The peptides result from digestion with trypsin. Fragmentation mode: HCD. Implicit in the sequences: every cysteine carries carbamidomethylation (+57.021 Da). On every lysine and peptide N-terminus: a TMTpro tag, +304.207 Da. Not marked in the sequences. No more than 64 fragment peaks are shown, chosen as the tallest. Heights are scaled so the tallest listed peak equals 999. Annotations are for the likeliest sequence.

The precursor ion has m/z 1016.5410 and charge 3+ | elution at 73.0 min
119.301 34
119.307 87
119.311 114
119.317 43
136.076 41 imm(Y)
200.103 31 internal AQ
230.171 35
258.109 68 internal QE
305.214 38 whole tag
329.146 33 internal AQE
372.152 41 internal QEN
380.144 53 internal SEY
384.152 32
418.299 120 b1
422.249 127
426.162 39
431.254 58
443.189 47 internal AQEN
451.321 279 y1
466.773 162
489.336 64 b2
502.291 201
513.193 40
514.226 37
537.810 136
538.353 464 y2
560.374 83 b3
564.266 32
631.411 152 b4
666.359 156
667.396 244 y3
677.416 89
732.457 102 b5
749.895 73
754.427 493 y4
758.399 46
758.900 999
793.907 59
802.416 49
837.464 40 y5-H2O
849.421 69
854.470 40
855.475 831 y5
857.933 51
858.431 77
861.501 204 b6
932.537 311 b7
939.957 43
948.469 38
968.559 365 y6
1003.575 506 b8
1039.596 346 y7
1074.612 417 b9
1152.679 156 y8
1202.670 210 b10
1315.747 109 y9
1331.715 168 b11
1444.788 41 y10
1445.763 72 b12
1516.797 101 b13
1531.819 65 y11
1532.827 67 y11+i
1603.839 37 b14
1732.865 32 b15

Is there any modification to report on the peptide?
No, none to report.

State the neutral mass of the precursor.
That works out to 3046.601 Da: (m/z − 1.00728) × 3.

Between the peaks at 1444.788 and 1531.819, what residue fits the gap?
The residue matching the gap of 87.031 is serine (S), residue mass 87.032.

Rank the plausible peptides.
IAAATEAAAQENASEYLAITSESK
Confidence: 99%

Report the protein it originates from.
Sodium channel regulatory subunit beta-1 (Scn1b, P97952), residues 185 to 208.

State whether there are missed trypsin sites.
No, none.